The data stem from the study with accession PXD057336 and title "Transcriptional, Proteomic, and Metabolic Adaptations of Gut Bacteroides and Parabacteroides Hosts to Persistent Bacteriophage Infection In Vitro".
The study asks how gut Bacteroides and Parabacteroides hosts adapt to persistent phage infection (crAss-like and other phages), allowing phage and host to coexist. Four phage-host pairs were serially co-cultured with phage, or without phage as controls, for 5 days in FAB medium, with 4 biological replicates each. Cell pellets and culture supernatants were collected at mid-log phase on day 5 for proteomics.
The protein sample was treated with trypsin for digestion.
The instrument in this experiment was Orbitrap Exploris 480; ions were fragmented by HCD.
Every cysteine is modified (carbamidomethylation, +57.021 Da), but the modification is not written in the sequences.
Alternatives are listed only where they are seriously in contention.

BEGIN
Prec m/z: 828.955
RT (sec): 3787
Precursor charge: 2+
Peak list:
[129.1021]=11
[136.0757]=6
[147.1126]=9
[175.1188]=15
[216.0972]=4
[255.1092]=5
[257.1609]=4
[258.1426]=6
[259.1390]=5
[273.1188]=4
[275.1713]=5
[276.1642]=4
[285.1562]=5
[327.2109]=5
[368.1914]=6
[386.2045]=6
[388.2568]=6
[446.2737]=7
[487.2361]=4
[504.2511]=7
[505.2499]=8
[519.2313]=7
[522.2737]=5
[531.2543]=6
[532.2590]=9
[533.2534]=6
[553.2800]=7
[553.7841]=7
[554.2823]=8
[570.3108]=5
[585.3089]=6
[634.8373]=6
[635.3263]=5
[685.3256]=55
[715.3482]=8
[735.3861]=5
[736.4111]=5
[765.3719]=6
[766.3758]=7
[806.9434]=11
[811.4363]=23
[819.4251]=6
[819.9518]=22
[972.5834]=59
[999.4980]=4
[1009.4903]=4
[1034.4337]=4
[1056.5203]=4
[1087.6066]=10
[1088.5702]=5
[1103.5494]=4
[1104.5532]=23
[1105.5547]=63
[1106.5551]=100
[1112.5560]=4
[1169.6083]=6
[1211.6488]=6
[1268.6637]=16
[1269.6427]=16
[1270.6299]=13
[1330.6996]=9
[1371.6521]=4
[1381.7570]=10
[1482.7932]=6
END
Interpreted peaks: {"972.5834": "y10", "685.3256": "b6", "819.9518": "parent-H2O++", "1268.6637": "b13", "175.1188": "y1", "1381.7570": "b14", "1087.6066": "y11", "1330.6996": "y13", "553.2800": "b5-NH3", "446.2737": "y4", "634.8373": "b13++", "1211.6488": "b12", "1482.7932": "b15", "570.3108": "b5", "735.3861": "y14-NH3++", "327.2109": "b3", "259.1390": "y2-NH3", "999.4980": "b10", "1112.5560": "b11", "216.0972": "internal GTG", "276.1642": "y2"}
Candidates, best first:
#1 GLRNEDGTGVLVGLTR, 99%
Elemental formula: C69H121N23O24
Neutral mass: 1655.895 Da